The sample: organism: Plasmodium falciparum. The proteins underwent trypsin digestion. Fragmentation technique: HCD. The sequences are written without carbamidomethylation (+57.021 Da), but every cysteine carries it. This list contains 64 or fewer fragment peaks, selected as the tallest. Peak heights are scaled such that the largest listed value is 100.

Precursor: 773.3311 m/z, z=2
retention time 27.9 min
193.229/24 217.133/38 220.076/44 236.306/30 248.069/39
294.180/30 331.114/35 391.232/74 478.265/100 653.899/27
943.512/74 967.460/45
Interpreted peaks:
y2 +FK 294.180
y3 +P 391.232
y4 +S 478.265
y8 967.460
b2 +CS 248.069
a2 220.076
Proposed peptide: CSTTEDCTLSPFK
Reliability: 0.90
Not ruled out: none
Calculated monoisotopic mass: 1544.6487 Da; Mass error: -0.7 ppm; Explained intensity: 59%; Order taken from the database: C1-S2, T3-E5, D6-L9, F12-K13